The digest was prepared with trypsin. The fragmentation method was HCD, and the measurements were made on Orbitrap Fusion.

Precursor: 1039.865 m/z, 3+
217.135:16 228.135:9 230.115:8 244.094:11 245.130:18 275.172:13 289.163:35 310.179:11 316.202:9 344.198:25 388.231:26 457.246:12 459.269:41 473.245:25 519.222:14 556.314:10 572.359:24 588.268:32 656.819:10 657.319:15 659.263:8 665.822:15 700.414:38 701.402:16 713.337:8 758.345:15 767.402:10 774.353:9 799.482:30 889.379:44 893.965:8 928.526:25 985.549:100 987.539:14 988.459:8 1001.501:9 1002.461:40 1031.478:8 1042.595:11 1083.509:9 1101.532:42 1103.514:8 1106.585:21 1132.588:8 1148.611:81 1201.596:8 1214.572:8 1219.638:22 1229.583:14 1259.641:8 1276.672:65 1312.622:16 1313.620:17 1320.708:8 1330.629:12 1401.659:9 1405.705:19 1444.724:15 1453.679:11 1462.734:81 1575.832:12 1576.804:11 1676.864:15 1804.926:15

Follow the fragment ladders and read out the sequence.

Neutral precursor mass: 3116.573 Da, from m/z 1039.865 at charge 3+.

In the y series, reading runs from the C-terminus and begins at water plus a proton (19.018):
y2 289.163: +270.145 = a gap that could be N + R
y3 388.231: +99.068 = V
y4 459.269: +71.038 = A
y5 572.359: +113.090 = L/I
y6 700.414: +128.055 = Q
y7 799.482: +99.068 = V
y8 928.526: +129.044 = E
y9 985.549: +57.023 = G
y10 1148.611: +163.062 = Y
y11 1219.638: +71.027 = A
y12 1276.672: +57.034 = G
y13 1405.705: +129.033 = E
y14 1462.734: +57.029 = G
y15 1575.832: +113.098 = L/I
y16 1676.864: +101.032 = T
y17 1804.926: +128.062 = Q
Between the last y ion and the whole peptide (MH+): 1312.65 = a gap of unknown composition

Reading the b ions from the N-terminus, with a proton (1.007) as the start:
b? 310.179: +309.172 = a gap of unknown composition
b? 457.246: +147.067 = F
b? 556.314: +99.068 = V
b? 1214.572: +658.258 = a gap of unknown composition

b 1214.572 plus y 1804.926 differs from the neutral mass plus two protons by 99.09 = V

That gives <309.172>FV<658.258>VQTLGEGAYGEVQLAV<270.145>; these steps do not settle the rest. L stands for leucine or isoleucine, which have the same mass.

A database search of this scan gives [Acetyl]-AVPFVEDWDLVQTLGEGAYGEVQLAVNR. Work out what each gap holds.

309.172 = [Acetyl]-AVP (calculated 309.169)
658.258 = EDWDL (calculated 658.260)
270.145 = NR (calculated 270.144)
The peptide's calculated mass is 3116.545 Da.

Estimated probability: 99%
Fragment matches: int. PF-CO at 217.135; int. VQ at 228.135; int. QT at 230.115; int. GEG at 244.094; int. PF at 245.130; y2 at 289.163; b3 at 310.179; int. VPF at 344.198; y3 at 388.231; b4 at 457.246; y4 at 459.269; b5 at 556.314; y5 at 572.359; int. PFVED at 588.268; y6 at 700.414; int. PFVEDW at 774.353; y7 at 799.482; y17-H2O²⁺ at 893.965; y8 at 928.526; y9 at 985.549; y10 at 1148.611; b10 at 1214.572; y11 at 1219.638; y12-NH3 at 1259.641; y12 at 1276.672; y13 at 1405.705; y14-H2O at 1444.724; y14 at 1462.734; y15 at 1575.832; y16 at 1676.864; y17 at 1804.926